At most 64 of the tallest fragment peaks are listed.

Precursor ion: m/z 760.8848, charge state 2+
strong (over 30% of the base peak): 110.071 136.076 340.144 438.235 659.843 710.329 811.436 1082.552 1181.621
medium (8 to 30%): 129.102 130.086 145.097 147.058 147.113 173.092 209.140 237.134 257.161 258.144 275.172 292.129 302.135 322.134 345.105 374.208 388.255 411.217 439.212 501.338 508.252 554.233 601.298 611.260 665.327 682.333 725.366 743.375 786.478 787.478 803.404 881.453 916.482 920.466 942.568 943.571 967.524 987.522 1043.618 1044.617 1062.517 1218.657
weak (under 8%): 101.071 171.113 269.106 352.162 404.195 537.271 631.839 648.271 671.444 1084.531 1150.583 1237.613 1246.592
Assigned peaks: 147.113 is y1 +K, 275.172 is y2 +Q, 438.235 is y3 +Y, 601.298 is y4 +Y, 811.436 is y6 +PL, 967.524 is y8 +GV, 1082.552 is y9 +D, 1181.621 is y10 +V, 659.843 is y11++ +H, 725.366 is y12++ +M, 340.144 is b3 +AMH, 439.212 is b4 +V, 554.233 is b5 +D, 611.260 is b6 +G, 710.329 is b7 +V, 404.195 is b8++ +P, 920.466 is b9 +L, 1246.592 is b11 +YY, 129.102 is y1-H2O, 130.086 is y1-NH3, 257.161 is y2-H2O, 258.144 is y2-NH3, 322.134 is b3-H2O, 411.217 is a4, 682.333 is a7, 209.140 is int HV-CO, 237.134 is int HV, 269.106 is int MH, 292.129 is int YQ, 352.162 is int HVD, 374.208 is int PLY, 537.271 is int PLYY, 665.327 is int PLYYQ, 101.071 is imm. Q, 110.071 is imm. H, 136.076 is imm. Y
Ranking:
- AMHVDGVPLYYQK (confidence 0.99)
PTMs: none
Molecular formula: C70H105N17O19S
Monoisotopic mass: 1519.7493 Da
Precursor error: +3.8 ppm
Intensity explained: 75%
Bonds covered: 12 of 12
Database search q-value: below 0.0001
Protein: Kynurenine 3-monooxygenase (kmo, F0RAN6)
Location: 82-94
Observed mass: 1519.755 Da
Order not fixed by the main ion series: none

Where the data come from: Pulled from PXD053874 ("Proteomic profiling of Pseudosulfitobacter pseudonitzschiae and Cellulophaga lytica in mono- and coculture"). Species listed for the study: Cellulophaga lytica and Pseudosulfitobacter pseudonitzschiae. Proteins were proteolysed with trypsin. Acquisition details: instrument Orbitrap Exploris 480, fragmentation HCD.